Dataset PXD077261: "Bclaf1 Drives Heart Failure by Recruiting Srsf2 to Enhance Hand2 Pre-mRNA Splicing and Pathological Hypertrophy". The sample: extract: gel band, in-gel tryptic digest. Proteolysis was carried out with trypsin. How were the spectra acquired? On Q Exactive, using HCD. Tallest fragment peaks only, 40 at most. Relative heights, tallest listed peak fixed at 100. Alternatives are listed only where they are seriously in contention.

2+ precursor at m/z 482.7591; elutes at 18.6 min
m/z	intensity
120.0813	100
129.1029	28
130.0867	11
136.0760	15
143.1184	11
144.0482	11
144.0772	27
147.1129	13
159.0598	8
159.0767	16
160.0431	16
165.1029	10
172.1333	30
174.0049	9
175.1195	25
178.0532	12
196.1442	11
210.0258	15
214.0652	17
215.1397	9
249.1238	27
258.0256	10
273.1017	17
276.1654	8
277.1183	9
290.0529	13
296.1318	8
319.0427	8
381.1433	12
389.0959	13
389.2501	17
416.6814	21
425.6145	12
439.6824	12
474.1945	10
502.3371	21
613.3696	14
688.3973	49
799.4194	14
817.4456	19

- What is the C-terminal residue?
  That is arginine (R).

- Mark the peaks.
  175.12 y_1, 276.17 y_2, 389.25 y_3, 502.34 y_4, 688.40 y_5, 817.45 y_6, 277.12 b_2, 799.42 y_6-H2O, 249.12 a_2, 215.14 internal-LT, 120.08 immonium F

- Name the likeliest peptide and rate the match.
  FEE[Carbamidomethyl]ILTR
Est. probability: 0.90

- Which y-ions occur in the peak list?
  y1, y2, y3, y4, y5 and y6.

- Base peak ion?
  Peak at m/z 120.0813, assigned immonium F: the immonium ion of phenylalanine.